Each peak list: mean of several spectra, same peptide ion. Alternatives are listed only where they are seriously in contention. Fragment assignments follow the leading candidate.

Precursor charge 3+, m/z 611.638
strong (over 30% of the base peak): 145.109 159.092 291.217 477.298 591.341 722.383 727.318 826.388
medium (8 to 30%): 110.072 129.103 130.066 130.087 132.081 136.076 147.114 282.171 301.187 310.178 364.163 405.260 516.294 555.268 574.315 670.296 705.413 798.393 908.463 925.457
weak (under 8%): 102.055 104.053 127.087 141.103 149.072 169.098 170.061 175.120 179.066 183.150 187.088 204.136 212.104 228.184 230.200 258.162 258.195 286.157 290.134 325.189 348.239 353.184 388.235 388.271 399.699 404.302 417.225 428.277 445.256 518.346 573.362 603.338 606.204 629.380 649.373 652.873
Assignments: [(104.053, "M immonium"), (110.072, "H immonium"), (145.109, "tag ion"), (159.092, "W immonium"), (258.162, "internal VW-CO"), (282.171, "b1"), (286.157, "internal VW"), (291.217, "y1"), (353.184, "y4-NH3 2+"), (364.163, "b6 2+"), (477.298, "y2"), (555.268, "b4"), (574.315, "y3-NH3"), (591.341, "y3"), (670.296, "b5"), (722.383, "y4"), (727.318, "b6"), (798.393, "a7"), (826.388, "b7"), (908.463, "y5"), (925.457, "b8")]
Best candidate: [iTRAQ4plex]-HGTDDGVVWMNWK[iTRAQ4plex]
Posterior probability: 99%
Modified residues: an iTRAQ 4-plex tag on the N-terminus and an iTRAQ 4-plex tag on K13 | Elemental formula: C77[13C]6H121N21[15N]2O22S | Matched intensity: 64% | Bond coverage: 10 of 12

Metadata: Sample organism: Plasmodium falciparum. These are HCD spectra.